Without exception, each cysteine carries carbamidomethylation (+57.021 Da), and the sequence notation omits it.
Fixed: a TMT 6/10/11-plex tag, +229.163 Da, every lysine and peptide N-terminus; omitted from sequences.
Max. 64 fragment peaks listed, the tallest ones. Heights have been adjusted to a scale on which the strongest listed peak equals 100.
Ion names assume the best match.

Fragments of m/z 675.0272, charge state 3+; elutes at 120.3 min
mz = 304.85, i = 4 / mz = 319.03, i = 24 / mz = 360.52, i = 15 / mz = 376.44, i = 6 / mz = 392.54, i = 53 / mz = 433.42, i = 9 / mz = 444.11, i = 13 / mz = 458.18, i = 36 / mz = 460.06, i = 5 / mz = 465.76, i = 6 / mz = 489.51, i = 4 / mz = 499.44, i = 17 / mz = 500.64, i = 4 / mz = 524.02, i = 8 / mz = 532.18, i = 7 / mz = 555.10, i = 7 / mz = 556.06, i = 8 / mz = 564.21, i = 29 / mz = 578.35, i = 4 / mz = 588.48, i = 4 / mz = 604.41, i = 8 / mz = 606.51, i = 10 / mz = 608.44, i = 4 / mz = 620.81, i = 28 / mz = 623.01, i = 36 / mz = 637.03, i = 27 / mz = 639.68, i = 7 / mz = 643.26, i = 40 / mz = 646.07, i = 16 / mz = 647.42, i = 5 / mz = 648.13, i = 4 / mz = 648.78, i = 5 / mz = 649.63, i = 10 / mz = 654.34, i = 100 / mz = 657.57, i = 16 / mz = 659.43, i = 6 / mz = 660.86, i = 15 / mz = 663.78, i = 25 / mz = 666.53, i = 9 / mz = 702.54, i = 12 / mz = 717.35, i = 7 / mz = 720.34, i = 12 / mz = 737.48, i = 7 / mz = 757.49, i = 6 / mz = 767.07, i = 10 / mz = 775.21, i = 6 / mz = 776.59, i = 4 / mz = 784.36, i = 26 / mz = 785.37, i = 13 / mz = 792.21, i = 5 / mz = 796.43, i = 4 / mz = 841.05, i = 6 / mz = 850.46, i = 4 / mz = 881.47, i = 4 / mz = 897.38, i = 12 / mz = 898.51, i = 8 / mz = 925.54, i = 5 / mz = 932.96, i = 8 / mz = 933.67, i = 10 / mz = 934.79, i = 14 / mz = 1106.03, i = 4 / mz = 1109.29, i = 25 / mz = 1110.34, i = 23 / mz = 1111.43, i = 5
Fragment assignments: {"y7": 784.36, "y7++": 392.54, "y8 +L": 897.38, "b3 +VVA": 499.44, "b6++ +HMM(ox)": 458.18, "b8++ +PD": 564.21, "b3 iso1": 500.64, "y7 iso1": 785.37, "y8 iso1": 898.51}
Potential peptides:
1. VVAHMM(ox)PDLPNVGLER (weak)
2. VVAHM(ox)MPDLPNVGLER (very weak)
Localization is not certain.
Source protein: Elongator complex protein 3 (ELP3, Q9H9T3); Organism: Homo sapiens

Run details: The sample was sourced from Homo sapiens. Experimental condition: run type: fraction series; material: hiPSC-derived pancreatic endocrine cells and adult pancreatic islets (mixed in TMT pool); extract: basic pH reversed-phase peptide fraction. Protein digestion was performed with trypsin. Instrument = Orbitrap Fusion; fragmentation = CID. Fragment tolerance: 0.5 m/z.